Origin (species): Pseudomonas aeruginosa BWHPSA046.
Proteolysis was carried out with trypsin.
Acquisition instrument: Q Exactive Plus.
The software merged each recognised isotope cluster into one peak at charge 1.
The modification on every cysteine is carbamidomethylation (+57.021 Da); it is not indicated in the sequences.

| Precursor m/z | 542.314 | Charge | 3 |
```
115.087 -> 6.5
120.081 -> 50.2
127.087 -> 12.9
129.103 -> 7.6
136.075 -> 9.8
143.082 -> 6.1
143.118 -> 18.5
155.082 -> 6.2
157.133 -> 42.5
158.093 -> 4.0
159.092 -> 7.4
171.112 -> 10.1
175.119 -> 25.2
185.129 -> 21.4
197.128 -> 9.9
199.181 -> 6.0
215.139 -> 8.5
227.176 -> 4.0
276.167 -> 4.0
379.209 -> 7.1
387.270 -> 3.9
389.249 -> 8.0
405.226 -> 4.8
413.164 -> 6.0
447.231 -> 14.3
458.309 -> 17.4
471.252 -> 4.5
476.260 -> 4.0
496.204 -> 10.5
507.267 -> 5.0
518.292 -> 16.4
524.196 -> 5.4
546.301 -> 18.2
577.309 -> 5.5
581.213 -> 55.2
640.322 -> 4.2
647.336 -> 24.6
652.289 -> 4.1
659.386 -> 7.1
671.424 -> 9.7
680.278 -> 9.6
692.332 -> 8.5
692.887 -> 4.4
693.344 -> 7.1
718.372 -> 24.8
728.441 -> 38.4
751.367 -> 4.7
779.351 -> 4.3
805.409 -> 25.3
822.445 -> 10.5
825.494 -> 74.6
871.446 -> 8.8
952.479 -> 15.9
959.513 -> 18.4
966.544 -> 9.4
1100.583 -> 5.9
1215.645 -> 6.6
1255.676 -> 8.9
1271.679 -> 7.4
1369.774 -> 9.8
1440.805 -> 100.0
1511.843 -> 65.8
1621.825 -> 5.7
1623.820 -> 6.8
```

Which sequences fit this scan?
LAALRPGTWLVNASR - 0.99

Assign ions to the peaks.
y1 at 175.119; y4 at 447.231; y5 at 546.301; y6 at 659.386; y10 at 1100.583; y12 at 1369.774; y13 at 1440.805; y14 at 1511.843; b2 at 185.129; b9 at 966.544; y1-17 at 158.093; a2 at 157.133; Imm-W at 159.092

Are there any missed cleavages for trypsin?
None present.

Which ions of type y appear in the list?
y1, y4, y5, y6, y10, y12, y13 and y14.

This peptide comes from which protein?
Erythronate-4-phosphate dehydrogenase (pdxB, Q9I3W9), residues 194 to 208.